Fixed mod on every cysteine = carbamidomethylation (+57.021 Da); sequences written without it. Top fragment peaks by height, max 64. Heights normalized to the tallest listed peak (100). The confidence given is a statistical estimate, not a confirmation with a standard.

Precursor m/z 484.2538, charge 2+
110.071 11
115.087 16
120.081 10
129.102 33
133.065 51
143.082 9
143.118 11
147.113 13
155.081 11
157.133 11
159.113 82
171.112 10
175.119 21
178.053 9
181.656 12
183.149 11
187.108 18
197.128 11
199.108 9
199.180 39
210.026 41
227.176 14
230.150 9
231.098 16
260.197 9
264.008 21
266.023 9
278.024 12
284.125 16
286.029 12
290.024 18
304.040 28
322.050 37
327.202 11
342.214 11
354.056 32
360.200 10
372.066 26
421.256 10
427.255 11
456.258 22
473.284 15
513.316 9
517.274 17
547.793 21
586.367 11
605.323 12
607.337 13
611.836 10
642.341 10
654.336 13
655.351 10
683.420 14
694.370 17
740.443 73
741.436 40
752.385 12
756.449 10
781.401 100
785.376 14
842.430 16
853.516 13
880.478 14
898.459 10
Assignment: SVSSWFVR (0.99)
Bonds covered: 6 of 7
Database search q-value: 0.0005
Protein match: Isoleucine--tRNA ligase (ileS, P9WFV3)
Location: 425-432
Measured neutral mass: 966.493 Da
Residues whose order the peaks leave open: F6-V7
Peak assignments: y6 at 781.401, a2 at 159.113, y1 at 175.119, b2 at 187.108, y5 at 694.370, y7 at 880.478, y4 at 607.337, F immonium at 120.081, y3 at 421.256
Likely co-fragmented peptide: LLGPLLQGR, 2+, precursor 483.81. Ions: b2 at 227.176, y3 at 360.200, y4 at 473.284, y5 at 586.367, y6 at 683.420, y7 at 740.443

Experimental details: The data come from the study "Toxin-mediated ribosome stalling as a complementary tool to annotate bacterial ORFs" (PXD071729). The specimen is from Mycobacterium tuberculosis H37Rv. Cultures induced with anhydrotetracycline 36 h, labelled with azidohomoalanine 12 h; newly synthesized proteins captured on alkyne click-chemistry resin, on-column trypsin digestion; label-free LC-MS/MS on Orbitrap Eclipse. The digestion used trypsin. MS/MS acquired on Orbitrap Eclipse.